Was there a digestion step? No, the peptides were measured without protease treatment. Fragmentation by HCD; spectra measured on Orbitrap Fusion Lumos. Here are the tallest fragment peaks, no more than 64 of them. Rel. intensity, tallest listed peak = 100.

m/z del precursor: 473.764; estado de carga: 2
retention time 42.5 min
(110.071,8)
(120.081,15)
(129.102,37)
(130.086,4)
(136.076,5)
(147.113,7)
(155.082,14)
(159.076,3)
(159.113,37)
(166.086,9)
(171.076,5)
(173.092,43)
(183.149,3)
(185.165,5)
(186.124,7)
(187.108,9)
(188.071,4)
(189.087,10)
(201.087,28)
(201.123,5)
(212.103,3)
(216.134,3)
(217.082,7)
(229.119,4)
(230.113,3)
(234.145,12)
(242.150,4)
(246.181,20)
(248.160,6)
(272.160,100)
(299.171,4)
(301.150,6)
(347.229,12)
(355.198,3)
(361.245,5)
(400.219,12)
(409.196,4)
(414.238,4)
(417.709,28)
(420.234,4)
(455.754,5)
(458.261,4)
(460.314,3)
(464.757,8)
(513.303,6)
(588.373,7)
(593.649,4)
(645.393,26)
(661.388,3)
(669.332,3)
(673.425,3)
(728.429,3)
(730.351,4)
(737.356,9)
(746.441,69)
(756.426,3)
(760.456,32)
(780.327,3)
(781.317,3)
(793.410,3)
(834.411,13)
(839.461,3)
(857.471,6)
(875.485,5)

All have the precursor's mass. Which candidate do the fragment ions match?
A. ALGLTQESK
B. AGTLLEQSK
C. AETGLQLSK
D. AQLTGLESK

C

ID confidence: 0.99
Peaks accounted for:
272.160 int. TGL
746.441 y7
173.092 a2
129.102 y1-18
201.087 b2
645.393 y6
347.229 y3
400.219 int. TGLQ
234.145 y2
464.757 precursor-18^2+
588.373 y5
147.113 y1
857.471 y8-18
875.485 y8
458.261 y4-17
299.171 int. GLQ
130.086 y1-17
216.134 y2-18
728.429 y7-18